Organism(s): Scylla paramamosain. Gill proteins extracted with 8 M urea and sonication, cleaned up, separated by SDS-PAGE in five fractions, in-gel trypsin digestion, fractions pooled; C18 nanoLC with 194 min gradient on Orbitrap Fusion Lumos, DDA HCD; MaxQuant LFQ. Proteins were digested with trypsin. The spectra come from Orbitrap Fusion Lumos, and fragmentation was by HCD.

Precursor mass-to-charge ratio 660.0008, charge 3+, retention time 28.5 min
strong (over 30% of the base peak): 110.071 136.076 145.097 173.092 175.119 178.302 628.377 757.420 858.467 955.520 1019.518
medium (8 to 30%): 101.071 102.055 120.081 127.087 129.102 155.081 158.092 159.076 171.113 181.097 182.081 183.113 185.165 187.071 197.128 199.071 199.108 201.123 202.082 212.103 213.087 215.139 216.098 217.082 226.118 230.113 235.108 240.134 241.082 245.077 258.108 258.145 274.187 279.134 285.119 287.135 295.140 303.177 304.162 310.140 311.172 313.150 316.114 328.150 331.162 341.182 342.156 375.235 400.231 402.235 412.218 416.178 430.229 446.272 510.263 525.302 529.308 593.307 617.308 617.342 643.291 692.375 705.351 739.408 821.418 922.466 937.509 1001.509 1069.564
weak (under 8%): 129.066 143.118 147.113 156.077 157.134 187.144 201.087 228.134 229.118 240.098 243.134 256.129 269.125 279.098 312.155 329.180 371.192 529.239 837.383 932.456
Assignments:
y1	175.119
y2	274.187
y3	375.235
y4	446.272
y5	593.307
y6	692.375
y7	821.418
y8	922.466
y9	1019.518
y9^2	510.263
b2	173.092
b4	331.162
b5	430.229
y1-NH3	158.092
y5-CH4SO	529.308
y6-CH4SO	628.377
y7-CH4SO	757.420
y8-CH4SO	858.467
y9-CH4SO	955.520
y9-H2O	1001.509
y10-CH4SO	1069.564
b2-H2O	155.081
b3-H2O	256.129
b4-H2O	313.150
b5-H2O	412.218
b6-H2O	525.302
a2	145.097
a5	402.235
internal ATG-H2O	212.103
internal ATG	230.113
internal TGV-H2O	240.134
internal TGV	258.145
internal PTE-H2O	310.140
internal ITN-H2O	311.172
internal PTE	328.150
internal ITN	329.180
Imm-E	102.055
Candidate peptides:
  TATGVITNSNPTEVM[Oxidation]ATVR, almost certain, 99%
PTMs: oxidation on M15
Elemental formula: C81H140N24O31S
Calculated monoisotopic mass: 1976.9837 Da
Mass error: -1.6 ppm
Bonds covered: 12 of 18
Protein: Tyrosinase copper-binding domain-containing protein (O3P69_015327, A0AAW0T3R8)
Measured neutral mass: 1976.981 Da
Termini: one end was not made by the enzyme